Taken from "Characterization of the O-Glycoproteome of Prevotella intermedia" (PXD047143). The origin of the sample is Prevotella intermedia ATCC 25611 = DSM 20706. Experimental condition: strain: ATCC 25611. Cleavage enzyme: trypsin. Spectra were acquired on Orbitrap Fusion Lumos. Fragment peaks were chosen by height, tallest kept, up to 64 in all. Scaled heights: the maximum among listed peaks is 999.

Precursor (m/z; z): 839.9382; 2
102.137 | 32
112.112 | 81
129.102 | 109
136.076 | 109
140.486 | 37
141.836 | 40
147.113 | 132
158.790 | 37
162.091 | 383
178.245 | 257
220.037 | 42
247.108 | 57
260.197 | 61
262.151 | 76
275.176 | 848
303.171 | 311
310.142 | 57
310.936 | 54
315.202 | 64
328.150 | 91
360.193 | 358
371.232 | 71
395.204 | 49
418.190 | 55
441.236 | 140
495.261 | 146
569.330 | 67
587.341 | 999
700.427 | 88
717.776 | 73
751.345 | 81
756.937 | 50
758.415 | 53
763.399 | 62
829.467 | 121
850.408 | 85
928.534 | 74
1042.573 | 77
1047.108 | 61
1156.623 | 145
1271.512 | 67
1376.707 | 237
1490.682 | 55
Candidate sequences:
- (+26)-IYGYNNVEIPTELK: 90%
Modified residues: an acetaldehyde adduct on the N-terminus | Theoretical neutral mass: 1677.8614 Da | Intensity explained: 71% | Protein: Phenylalanine--tRNA ligase beta subunit (pheT, A0A2A6EHW7)
Peaks accounted for: 112.112 is a1, 129.102 is y1-H2O, 136.076 is Y immonium, 147.113 is y1, 260.197 is y2, 275.176 is a2, 303.171 is b2, 310.142 is internal-PTE-H2O, 328.150 is internal-PTE, 360.193 is b3, 371.232 is y3-H2O, 441.236 is internal-EIPT, 569.330 is y5-H2O, 587.341 is y5, 700.427 is y6, 751.345 is b6, 829.467 is y7, 850.408 is b7, 928.534 is y8, 1042.573 is y9, 1156.623 is y10, 1376.707 is y12